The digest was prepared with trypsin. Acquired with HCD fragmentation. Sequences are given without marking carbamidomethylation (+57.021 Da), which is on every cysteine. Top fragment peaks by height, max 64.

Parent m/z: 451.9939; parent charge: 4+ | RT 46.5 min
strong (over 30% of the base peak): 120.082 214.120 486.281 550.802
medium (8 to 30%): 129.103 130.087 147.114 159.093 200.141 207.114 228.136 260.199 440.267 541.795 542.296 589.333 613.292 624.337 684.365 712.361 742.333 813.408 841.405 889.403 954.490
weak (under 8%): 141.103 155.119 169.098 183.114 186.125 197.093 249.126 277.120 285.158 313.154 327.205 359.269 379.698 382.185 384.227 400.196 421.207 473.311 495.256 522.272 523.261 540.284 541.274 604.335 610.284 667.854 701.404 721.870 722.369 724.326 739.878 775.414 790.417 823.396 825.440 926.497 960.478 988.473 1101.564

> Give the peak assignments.
m/z 120.082: immonium F
m/z 129.103: y1-H2O
m/z 130.087: y1-NH3
m/z 147.114: y1
m/z 186.125: a2
m/z 197.093: b2-NH3
m/z 200.141: int. NI-CO
m/z 214.120: b2
m/z 228.136: int. NI
m/z 249.126: int. FE-CO
m/z 260.199: y2
m/z 277.120: int. FE
m/z 285.158: int. NIG
m/z 327.205: b3
m/z 359.269: y3
m/z 382.185: int. ENR-H2O
m/z 384.227: b4
m/z 400.196: int. ENR
m/z 473.311: y4
m/z 486.281: y8 2+
m/z 540.284: b6-H2O
m/z 541.795: y9-H2O 2+
m/z 542.296: y9-H2O 2+ isotope
m/z 550.802: y9 2+
m/z 624.337: y10 2+
m/z 667.854: y11 2+
m/z 701.404: y6
m/z 739.878: y13 2+

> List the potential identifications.
VNIGSSFENRPMNVLK
Estimated confidence: almost certain

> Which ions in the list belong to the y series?
y1, y2, y3, y4, y6, y8, y9, y10, y11 and y13.

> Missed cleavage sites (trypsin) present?
Missed sites: 0.